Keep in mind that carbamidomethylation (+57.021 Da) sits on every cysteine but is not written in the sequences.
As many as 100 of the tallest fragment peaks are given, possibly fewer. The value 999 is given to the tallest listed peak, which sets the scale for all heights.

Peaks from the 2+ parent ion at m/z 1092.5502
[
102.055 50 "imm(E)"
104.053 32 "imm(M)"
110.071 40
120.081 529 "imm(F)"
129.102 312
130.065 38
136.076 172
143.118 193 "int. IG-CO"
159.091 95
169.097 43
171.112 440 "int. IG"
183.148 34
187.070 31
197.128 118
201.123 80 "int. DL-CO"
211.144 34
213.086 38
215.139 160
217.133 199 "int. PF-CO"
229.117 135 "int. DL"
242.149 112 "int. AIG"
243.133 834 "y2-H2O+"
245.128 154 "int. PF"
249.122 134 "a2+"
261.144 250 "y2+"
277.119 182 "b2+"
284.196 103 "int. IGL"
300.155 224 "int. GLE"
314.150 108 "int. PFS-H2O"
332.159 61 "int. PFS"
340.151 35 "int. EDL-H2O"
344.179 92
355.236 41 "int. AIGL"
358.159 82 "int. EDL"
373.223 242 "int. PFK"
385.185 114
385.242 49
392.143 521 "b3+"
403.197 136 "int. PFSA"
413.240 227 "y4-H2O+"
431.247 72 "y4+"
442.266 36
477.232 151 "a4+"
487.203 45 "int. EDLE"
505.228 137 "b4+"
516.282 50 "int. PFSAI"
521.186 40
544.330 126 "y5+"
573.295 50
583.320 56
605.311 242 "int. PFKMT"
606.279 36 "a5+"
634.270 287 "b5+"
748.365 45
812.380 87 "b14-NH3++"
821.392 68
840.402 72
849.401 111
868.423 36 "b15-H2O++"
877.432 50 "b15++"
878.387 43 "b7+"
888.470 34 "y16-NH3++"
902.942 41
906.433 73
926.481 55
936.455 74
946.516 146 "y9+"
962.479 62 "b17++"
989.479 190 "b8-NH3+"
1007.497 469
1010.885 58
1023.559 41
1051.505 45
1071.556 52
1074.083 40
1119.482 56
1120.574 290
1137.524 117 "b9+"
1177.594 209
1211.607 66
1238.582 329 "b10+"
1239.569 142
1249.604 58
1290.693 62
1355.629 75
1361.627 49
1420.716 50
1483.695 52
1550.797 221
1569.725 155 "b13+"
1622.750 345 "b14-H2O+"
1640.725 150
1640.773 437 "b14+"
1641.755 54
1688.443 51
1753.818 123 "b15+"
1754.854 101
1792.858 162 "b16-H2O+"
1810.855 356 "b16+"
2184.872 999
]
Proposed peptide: FEDLEPFKMTPFSAIGLEL
Chance of being right: 99%
Precursor mass error: -0.1 ppm; Intensity explained: 62%; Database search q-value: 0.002; Taxon: Mus musculus; Precursor neutral mass: 2183.086 Da; Order not fixed by the main ion series: F1-E2, P6-F7, K8-M9, P11-S13, E18-L19

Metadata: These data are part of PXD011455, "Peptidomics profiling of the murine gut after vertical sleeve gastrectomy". The sample was prepared from Mus musculus. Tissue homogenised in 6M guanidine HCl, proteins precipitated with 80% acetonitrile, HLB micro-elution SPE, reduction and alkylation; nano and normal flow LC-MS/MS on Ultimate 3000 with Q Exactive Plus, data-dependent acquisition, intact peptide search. Recorded for this sample: extract: 80% acetonitrile supernatant, HLB solid phase extraction, reduced and alkylated peptides. The experiment did not involve protease digestion of the sample.